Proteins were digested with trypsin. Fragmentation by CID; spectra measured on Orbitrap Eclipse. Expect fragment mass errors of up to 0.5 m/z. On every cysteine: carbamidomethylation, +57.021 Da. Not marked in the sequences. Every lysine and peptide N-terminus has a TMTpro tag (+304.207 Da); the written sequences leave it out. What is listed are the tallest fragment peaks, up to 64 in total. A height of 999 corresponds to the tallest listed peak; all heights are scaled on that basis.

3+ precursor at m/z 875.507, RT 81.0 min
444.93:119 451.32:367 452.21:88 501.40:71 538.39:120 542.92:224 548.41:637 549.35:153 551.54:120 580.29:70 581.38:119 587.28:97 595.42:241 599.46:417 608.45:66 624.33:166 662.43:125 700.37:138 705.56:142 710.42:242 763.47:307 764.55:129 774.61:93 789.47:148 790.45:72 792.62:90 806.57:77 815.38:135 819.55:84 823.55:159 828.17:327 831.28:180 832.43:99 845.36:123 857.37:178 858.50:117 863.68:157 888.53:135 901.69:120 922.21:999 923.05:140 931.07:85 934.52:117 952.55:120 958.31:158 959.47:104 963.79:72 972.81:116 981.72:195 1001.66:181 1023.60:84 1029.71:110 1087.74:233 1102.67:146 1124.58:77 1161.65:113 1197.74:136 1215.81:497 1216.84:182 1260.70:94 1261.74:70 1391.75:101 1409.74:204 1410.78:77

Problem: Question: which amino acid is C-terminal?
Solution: Lysine [K].

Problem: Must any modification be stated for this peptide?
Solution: Nope.

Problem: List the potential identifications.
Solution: ITGNVVITLPTSTAELDGSK
How sure: 99%
Also possible: none

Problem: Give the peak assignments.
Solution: 548.41: a3 | 1215.81: b9 | 451.32: y1 | 828.17: b14-H2O^2 | 710.42: y4 | 595.42: y3 | 1087.74: b19^2 | 1409.74: y11 | 1216.84: b9 M+1 | 1001.66: b7 | 823.55: y5 | 958.31: b16^2 | 789.47: b5 | 1102.67: b8 | 705.56: y11^2 | 1197.74: b9-H2O | 888.53: b6 | 662.43: a4 | 952.55: y6 | 538.39: y2 | 901.69: b15^2 | 934.52: y6-H2O | 1391.75: y11-H2O | 792.62: b13-H2O^2 | 452.21: y1 M+1 | 1023.60: y7 | 1410.78: y11 M+1 | 1124.58: y8 | 806.57: y5-NH3 | 790.45: b5 M+1 | 501.40: b2-H2O | 608.45: b9^2

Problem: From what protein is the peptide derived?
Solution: Dyslexia-associated protein KIAA0319-like protein (KIAA0319L, Q8IZA0), residues 697 to 716.

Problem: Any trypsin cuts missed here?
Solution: No, none.

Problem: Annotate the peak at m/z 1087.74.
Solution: It is b19^2 at m/z 1087.74: the first 19 residues (ITGNVVITLPTSTAELDGS), charge 2+.

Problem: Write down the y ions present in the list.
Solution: y1, y2, y3, y4, y5, y6, y7, y8 and y11.